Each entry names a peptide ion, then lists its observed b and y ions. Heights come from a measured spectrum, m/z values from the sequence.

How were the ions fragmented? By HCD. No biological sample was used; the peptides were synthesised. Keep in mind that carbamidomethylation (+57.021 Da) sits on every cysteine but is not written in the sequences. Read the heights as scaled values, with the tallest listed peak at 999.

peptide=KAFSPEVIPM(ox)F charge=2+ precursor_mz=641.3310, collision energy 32
166.086 37 y1
200.139 6 b2
313.122 182 y2
347.208 21 b3
380.205 9 b7++
410.174 999 y3
434.240 49 b4
436.747 9 b8++
485.274 9 b9++
523.258 36 y4
531.293 7 b5
660.335 58 b6
759.404 233 b7
848.422 5 y7
872.488 511 b8
969.540 6 b9
1116.576 11 b10

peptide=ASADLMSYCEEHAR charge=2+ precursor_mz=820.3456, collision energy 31
159.076 139 b2
175.119 66 y1
230.114 21 b3
246.156 69 y2
345.140 288 b4
383.215 124 y3
458.225 108 b5
482.701 22 y7++
512.258 91 y4
526.217 50 y8++
589.265 23 b6
591.737 56 y9++
641.300 95 y5
648.279 46 y10++
676.297 5 b7
705.792 26 y11++
741.311 33 y12++
784.827 17 y13++
801.331 293 y6
964.394 347 y7
1051.426 999 y8
1182.467 679 y9
1295.551 144 y10
1410.578 96 y11
1481.615 32 y12

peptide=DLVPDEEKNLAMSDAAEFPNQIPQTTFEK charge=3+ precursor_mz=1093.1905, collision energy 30
147.113 32 y1
229.118 363 b2
276.155 33 y2
328.187 77 b3
423.224 58 y3
524.271 76 y4
625.319 104 y5
651.838 62 y11++
669.309 14 b6
678.329 17 b12++
725.372 45 y12++
753.378 28 y6
850.430 999 y7
926.447 23 b8
963.515 104 y8
1040.490 19 b9
1091.573 30 y9
1153.573 35 b10
1205.616 26 y10
1224.611 23 b11
1302.669 257 y11
1449.737 39 y12
1557.710 18 b14
1578.780 23 y13

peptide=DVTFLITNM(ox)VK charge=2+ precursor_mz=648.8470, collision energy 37
147.113 147 y1
215.103 999 b2
246.181 131 y2
316.150 601 b3
361.199 15 y6++
393.217 245 y3
463.219 105 b4
507.260 318 y4
576.303 51 b5
608.307 850 y5
721.391 731 y6
834.475 460 y7
981.544 114 y8
1082.591 57 y9

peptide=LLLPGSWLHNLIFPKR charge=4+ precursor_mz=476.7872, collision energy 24
175.119 8 y1
200.637 4 y3++
227.175 253 b2
274.171 7 y4++
340.259 46 b3
400.267 17 y3
444.277 7 y7++
470.938 5 y11+++
489.945 15 y12+++
512.806 18 y8++
522.296 999 y13+++
547.335 39 y4
559.991 436 y14+++
566.319 7 b10++
569.348 12 y9++
597.686 6 y15+++
622.861 3 b11++
660.419 28 y5
662.388 11 y10++
705.904 12 y11++
734.415 61 y12++
773.503 8 y6
782.941 83 y13++
887.546 8 y7

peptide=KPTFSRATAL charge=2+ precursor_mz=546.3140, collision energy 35
132.102 79 y1
203.139 31 y2
226.155 125 b2
375.224 23 y4
445.248 20 b8++
480.767 35 b9++
482.267 154 y9++
531.325 14 y5
618.357 109 y6
765.425 247 y7
866.473 527 y8
889.489 17 b8
963.526 999 y9

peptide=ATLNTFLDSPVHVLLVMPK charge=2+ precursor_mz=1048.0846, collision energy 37
147.113 265 y1
173.092 166 b2
244.166 999 y2
286.176 44 b3
375.206 276 y3
400.219 45 b4
474.274 61 y4
501.267 78 b5
587.359 86 y5
700.443 119 y6
799.511 106 y7
936.570 51 y8
1132.691 55 y10
1219.723 58 y11
1296.658 159 b12
1334.750 85 y12
1395.727 90 b13
1447.834 44 y13
1508.811 121 b14
1594.903 61 y14
1621.895 67 b15

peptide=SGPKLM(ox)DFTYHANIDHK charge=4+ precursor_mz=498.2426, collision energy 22
145.061 223 b2
147.113 24 y1
284.172 125 y2
315.668 66 b6++
373.181 92 b7++
415.872 8 y10+++
417.714 26 y7++
446.715 39 b8++
455.548 11 b12+++
483.293 36 b5
497.239 45 b9++
499.246 168 y8++
503.226 11 y12+++
549.770 408 y9++
569.600 9 b15+++
615.286 20 b16+++
615.970 999 y15+++
623.304 112 y10++
626.326 27 y5
630.328 27 b6
634.977 261 y16+++
680.818 197 y11++
697.363 22 y6
739.840 30 b13++
745.355 118 b7
796.382 22 b14++
810.877 25 y13++
853.896 8 b15++

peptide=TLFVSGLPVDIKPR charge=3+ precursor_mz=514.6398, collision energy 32
175.119 11 y1
215.139 457 b2
257.179 22 y4++
272.172 95 y2
314.692 12 y5++
362.207 130 b3
364.227 23 y6++
400.267 67 y3
412.753 855 y7++
461.276 7 b4
469.295 52 y8++
497.806 50 y9++
513.351 170 y4
541.322 296 y10++
590.856 91 y11++
628.378 193 y5
664.390 92 y12++
727.446 77 y6
824.499 999 y7
937.583 21 y8
994.604 77 y9
1081.636 230 y10
1180.705 9 y11

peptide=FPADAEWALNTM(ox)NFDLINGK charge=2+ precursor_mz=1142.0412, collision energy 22
204.134 338 y2
318.177 999 y3
431.193 81 b4
431.261 426 y4
502.230 151 b5
544.345 350 y5
631.272 551 b6
659.372 246 y6
806.441 118 y7
817.352 608 b7
888.389 626 b8
920.484 112 y8
1001.473 641 b9
1067.519 342 y9
1068.507 418 y19++
1115.516 353 b10
1168.567 479 y10
1282.610 939 y11
1363.599 104 b12
1395.694 640 y12
1466.731 697 y13
1652.810 370 y14
1739.737 136 b15
1852.890 152 y16
1965.905 221 b17

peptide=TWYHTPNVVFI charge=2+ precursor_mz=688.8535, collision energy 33
132.102 183 y1
279.170 999 y2
288.134 136 b2
450.704 209 b7++
451.198 113 b3
500.238 99 b8++
588.257 177 b4
689.304 796 b5
900.400 370 b7
999.468 544 b8
1098.537 242 b9